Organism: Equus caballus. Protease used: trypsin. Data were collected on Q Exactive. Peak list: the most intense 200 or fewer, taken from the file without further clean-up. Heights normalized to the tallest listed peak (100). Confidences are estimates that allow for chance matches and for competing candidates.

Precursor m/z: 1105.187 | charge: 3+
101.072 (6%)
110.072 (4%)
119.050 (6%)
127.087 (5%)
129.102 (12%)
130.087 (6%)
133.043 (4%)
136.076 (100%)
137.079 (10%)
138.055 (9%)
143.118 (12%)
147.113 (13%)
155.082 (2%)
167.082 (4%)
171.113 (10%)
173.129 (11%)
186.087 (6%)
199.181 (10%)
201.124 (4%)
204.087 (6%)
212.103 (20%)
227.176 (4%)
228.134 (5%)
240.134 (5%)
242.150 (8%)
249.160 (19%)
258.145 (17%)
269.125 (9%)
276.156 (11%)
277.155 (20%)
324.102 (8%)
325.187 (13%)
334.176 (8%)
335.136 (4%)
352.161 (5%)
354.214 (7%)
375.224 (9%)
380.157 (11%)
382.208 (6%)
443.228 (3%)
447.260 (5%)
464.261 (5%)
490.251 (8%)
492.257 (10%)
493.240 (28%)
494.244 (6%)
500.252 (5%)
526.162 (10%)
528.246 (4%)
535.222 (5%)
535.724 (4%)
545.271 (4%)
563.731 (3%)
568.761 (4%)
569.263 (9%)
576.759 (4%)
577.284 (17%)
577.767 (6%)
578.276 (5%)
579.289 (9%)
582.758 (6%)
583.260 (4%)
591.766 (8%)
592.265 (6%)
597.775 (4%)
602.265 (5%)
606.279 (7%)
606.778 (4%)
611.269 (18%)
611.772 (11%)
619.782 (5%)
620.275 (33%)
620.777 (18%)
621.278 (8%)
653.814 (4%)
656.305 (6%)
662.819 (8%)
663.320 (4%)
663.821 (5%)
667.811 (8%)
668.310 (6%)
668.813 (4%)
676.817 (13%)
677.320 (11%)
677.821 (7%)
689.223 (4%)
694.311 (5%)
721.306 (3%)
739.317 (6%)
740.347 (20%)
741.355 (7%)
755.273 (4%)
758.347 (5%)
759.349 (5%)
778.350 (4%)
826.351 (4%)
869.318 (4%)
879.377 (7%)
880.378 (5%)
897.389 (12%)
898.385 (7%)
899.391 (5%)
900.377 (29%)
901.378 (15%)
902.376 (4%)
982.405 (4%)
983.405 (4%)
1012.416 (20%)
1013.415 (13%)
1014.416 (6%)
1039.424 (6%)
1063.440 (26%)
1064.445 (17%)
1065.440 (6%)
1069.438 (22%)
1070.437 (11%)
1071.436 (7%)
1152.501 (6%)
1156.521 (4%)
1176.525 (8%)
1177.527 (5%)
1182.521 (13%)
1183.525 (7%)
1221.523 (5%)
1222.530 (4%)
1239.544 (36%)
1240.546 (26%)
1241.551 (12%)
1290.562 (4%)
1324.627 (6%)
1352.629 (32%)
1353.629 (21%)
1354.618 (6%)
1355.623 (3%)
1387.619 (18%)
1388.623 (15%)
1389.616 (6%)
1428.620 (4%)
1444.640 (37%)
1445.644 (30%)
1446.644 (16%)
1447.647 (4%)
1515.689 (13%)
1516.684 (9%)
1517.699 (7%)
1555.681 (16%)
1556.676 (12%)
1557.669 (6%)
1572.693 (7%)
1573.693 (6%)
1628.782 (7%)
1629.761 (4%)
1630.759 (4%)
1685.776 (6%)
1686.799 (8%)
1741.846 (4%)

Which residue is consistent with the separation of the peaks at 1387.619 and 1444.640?
Measured gap 57.021 versus residue mass 57.021: a match to glycine (G).

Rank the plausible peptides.
SLGPHSC[+57.0215]SAN[+0.9840]GLGLYLIQGPNLYC[+57.0215]YSDVEK
Confidence: 99%
Also possible: n/a

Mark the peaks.
ion	m/z
imm(Y)	136.076
y12	1444.640
b13	1239.544
b13++	620.275
b14	1352.629
y12 isotope	1445.644
y7	900.377
b13 isotope	1240.546
y8	1063.440
b11	1069.438
b14 isotope	1353.629
y6	740.347
b10	1012.416
internal PN	212.103
internal LY	277.155
internal LY-CO	249.160
b13++ isotope	620.777
b13-H2O++	611.269
y11	1387.619
y8 isotope	1064.445
b3	258.145
y5	577.284
y12 2nd isotope	1446.644
y13-NH3	1555.681
y11 isotope	1388.623
y7 isotope	901.378
b12	1182.521
b14++	676.817
internal PNL	325.187
b15	1515.689
b10 isotope	1013.415
y1	147.113
y1-H2O	129.102
internal LG-CO	143.118
y13-NH3 isotope	1556.676
b9	897.389
b13 2nd isotope	1241.551
a2	173.129
b14++ isotope	677.320
y2	276.156
b11 isotope	1070.437
b13-H2O++ isotope	611.772
internal C[+57.0215]YSD	526.162
internal LG	171.113
b5	492.257
internal LI-CO	199.181
imm(Y) isotope	137.079
y3	375.224
internal GPN	269.125
b6	579.289
b15 isotope	1516.684
internal GLY	334.176
b12++	591.766
internal IQ	242.150
b13++ 2nd isotope	621.278
y4	490.251
b14-H2O++	667.811
y9	1176.525
internal YC[+57.0215]	324.102
y13	1572.693
b15 2nd isotope	1517.699
b12 isotope	1183.525
y6 isotope	741.355
b16	1628.782
b9 isotope	898.385
b11 2nd isotope	1071.436
b9-H2O	879.377
b14++ 2nd isotope	677.821
y11 2nd isotope	1389.616
imm(Q)	101.072
b10 2nd isotope	1014.416
y8 2nd isotope	1065.440
y1-NH3	130.087
b7	739.317
internal QG	186.087
y13 isotope	1573.693
y13-NH3 2nd isotope	1557.669
b14-H2O++ isotope	668.310
internal GPNL	382.208
b12-H2O++	582.758
b12++ isotope	592.265
y14	1685.776
a14	1324.627
b15++	758.347
y9 isotope	1177.527
b3-H2O	240.134
internal NL	228.134
b9-H2O isotope	880.378
b11++	535.222
b9 2nd isotope	899.391
b13-H2O	1221.523
internal GP-CO	127.087
y11++	694.311
a5	464.261
internal LGLY	447.260
b2	201.124
b8	826.351
y12 3rd isotope	1447.647
internal LI	227.176
b17	1741.846
y10	1290.562
b14-H2O++ 2nd isotope	668.813
b11++ isotope	535.724
imm(C(cam))	133.043
b13-H2O isotope	1222.530
imm(H)	110.072
b12-H2O++ isotope	583.260
y7 2nd isotope	902.376
b7-H2O	721.306
internal GP	155.082

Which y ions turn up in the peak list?
y1, y2, y3, y4, y5, y6, y7, y8, y9, y10, y11, y12, y13 and y14.